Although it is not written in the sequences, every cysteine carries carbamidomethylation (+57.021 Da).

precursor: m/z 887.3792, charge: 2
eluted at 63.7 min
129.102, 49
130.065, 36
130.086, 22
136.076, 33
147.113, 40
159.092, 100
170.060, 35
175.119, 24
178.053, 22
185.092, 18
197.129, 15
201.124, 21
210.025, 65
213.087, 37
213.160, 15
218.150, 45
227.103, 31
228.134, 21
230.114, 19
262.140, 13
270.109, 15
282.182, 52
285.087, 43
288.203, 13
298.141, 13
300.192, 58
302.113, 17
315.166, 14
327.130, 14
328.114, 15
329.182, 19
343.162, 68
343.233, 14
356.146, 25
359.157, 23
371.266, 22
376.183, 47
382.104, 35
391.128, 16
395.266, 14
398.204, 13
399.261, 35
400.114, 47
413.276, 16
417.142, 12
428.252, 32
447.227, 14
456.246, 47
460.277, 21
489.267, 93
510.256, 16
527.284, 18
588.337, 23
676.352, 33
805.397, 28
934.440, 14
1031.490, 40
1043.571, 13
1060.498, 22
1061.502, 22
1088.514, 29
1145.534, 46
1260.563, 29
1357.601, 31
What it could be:
#1 WDDPDGGPEESELEAK [firm, 99%]
Backbone bonds with an ion: 12 of 15 | Neutral mass: 1772.744 Da | Stretches of unproven order: W1-D2, S11-E12, L13-E14
Explained peaks:
- 147.113: y1
- 218.150: y2
- 460.277: y4
- 676.352: y6
- 805.397: y7
- 934.440: y8
- 1031.490: y9
- 1088.514: y10
- 1145.534: y11
- 1260.563: y12
- 302.113: b2
- 417.142: b3
- 129.102: y1-H2O
- 130.086: y1-NH3
- 201.124: y2-NH3
- 329.182: y3-H2O
- 270.109: internal-PDG
- 327.130: internal-PDGG
- 328.114: internal-DDP
- 356.146: internal-PEE
- 159.092: imm. W

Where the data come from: Recorded for this sample: organism: Montipora capitata; material: coral tissue and skeletal matrix. Proteolysis was carried out with trypsin. Fragmentation: HCD; instrument: Q Exactive.